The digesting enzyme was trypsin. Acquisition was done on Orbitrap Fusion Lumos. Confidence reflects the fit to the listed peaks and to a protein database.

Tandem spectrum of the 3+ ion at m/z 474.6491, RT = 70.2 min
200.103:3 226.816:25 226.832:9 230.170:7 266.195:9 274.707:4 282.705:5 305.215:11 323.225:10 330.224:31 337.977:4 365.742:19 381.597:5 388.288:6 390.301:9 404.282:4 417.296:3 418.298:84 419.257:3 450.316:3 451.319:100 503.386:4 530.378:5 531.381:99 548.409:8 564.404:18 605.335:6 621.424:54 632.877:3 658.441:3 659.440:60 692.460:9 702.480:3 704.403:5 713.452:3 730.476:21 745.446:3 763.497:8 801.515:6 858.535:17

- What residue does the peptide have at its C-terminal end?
  Lysine (K)

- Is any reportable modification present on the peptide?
  Yes. Mods: a TMTpro tag on the N-terminus and a TMTpro tag on K8.

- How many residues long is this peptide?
  The peptide is 8 residues long.

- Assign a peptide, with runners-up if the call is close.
  [TMTpro]-LIQAAGLK[TMTpro]
Probability correct: 0.99

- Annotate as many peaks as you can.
  451.319 = y1, 564.404 = y2, 282.705 = y2 2+, 621.424 = y3, 692.460 = y4, 763.497 = y5, 418.298 = b1, 531.381 = b2, 659.440 = b3, 730.476 = b4, 801.515 = b5, 858.535 = b6, 713.452 = b4-NH3, 390.301 = a1, 503.386 = a2, 702.480 = a4, 200.103 = internal QA, 305.215 = whole tag

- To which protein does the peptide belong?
  Methylglyoxal synthase (mgsA, Q6MIV1), residues 46 to 53.

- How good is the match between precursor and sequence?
  m/z calculated: 474.6494. Resulting error: -0.6 ppm.